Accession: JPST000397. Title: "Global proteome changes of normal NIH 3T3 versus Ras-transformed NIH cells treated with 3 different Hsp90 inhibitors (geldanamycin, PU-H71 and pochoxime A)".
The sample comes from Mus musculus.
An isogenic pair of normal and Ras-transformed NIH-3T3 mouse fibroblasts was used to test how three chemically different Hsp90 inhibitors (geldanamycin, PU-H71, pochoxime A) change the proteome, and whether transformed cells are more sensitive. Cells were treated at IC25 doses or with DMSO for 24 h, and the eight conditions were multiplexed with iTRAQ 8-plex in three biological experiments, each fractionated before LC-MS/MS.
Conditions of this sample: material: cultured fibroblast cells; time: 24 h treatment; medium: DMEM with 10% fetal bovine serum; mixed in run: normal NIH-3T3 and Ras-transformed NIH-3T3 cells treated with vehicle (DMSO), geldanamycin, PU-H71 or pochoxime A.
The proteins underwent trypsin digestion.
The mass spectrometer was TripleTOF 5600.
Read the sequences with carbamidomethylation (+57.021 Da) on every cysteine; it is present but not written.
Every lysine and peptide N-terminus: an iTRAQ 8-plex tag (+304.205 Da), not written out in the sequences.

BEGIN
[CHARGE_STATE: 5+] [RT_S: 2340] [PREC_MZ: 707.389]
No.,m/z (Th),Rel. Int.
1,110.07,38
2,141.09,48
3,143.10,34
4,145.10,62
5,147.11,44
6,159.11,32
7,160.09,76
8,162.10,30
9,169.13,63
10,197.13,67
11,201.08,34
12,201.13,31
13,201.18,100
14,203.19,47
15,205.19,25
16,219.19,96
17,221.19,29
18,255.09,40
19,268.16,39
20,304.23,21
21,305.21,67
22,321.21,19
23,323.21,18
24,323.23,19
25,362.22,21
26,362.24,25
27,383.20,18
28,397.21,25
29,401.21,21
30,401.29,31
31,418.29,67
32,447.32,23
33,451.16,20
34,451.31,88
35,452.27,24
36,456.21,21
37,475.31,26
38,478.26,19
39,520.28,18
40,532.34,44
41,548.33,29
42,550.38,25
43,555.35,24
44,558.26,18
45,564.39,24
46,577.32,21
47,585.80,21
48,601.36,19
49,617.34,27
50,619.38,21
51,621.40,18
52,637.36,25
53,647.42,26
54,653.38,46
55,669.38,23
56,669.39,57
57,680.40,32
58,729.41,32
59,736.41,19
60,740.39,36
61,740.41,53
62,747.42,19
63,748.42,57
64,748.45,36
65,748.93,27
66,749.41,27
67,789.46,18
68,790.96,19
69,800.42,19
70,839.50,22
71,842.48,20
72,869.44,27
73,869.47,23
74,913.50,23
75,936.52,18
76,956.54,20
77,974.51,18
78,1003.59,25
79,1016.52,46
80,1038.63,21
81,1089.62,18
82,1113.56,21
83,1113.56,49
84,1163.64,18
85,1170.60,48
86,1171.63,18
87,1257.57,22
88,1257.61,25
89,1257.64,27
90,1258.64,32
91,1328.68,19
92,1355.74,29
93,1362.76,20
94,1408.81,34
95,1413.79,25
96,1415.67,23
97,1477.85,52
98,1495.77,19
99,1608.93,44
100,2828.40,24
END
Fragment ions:
110.07  imm H
362.24  b1
397.21  int(PVAE)
401.29  y3
447.32  a2
532.34  b3
585.80  y10++
601.36  b4-H2O
619.38  b4
653.38  y5
740.41  y6
748.42  b5
748.45  int(LKDS)
869.44  y7
1016.52  y8
1113.56  y9
1170.60  y10
1257.61  y11
1328.68  y12
1408.81  b8
1415.67  y13
1477.85  b9-H2O
1608.93  b10
Likeliest peptide: GLGSELKDSIPVAELSASGPFESHDLLR
Confidence: 99%
Lower-ranked matches: n/a
Mods: only the fixed ones
Elemental formula: C142[13C]14H254N40[15N]2O50
Theoretical neutral mass: 3531.9034 Da
Share of listed intensity explained: 25%
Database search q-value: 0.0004
Protein: Proteasome maturation protein (Pomp, Q9CQT5)
Residues whose order the peaks leave open: L2-G3, L6-D8, S9-I10, P11-L15, H24-D25, L26-R28